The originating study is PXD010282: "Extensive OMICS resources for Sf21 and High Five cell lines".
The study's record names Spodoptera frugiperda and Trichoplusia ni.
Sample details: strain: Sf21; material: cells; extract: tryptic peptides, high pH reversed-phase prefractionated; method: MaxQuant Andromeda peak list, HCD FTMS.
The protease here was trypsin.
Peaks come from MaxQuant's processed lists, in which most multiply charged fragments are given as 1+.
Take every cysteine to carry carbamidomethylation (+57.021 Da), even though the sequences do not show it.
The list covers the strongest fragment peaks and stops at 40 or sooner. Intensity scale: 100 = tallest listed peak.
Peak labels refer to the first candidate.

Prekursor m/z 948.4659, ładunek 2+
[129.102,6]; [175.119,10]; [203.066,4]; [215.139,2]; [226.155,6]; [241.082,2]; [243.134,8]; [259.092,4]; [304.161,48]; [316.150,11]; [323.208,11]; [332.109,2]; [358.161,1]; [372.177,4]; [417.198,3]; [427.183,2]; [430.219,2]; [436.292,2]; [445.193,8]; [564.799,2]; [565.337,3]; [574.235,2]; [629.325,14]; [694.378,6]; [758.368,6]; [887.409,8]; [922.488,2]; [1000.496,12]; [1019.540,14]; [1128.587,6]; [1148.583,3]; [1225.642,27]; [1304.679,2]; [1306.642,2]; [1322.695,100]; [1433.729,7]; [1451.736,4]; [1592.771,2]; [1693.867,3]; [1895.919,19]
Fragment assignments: 1322.695: y11, 304.161: y2, 1225.642: y10, 1895.919: precursor, 629.325: y5, 1000.496: y8, 316.150: b3, 323.208: internal PPK, 175.119: y1, 887.409: y7, 445.193: b4, 243.134: internal LE, 1433.729: y12-18, 758.368: y6, 694.378: internal PPKLEE, 226.155: internal PK, 1128.587: y9, 1451.736: y12, 259.092: internal EE, 372.177: internal LEE, 203.066: b2, 1693.867: y14, 565.337: internal PPKLE, 417.198: a4, 1592.771: b14, 574.235: b5, 564.799: y9^2, 1304.679: y11-18, 436.292: internal PPKL, 241.082: internal EE-18, 215.139: internal LE-28, 427.183: b4-18, 358.161: internal DLE
Possible sequences:
- SDLEEPPKLEEPLDER	very high
Modifications: none | Molecular formula: C81H130N20O32 | Mass error: +0.7 ppm | Bond coverage: 12 of 15 | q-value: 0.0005 | Protein: Chromodomain-helicase-DNA-binding protein Mi-2 homolog isoform X1 (LOC118266664, A0A2H1WZF7) | Protein positions: 555-570 | Precursor neutral mass: 1894.917 Da | Residues the ladder does not order: S1-D2, P12-D14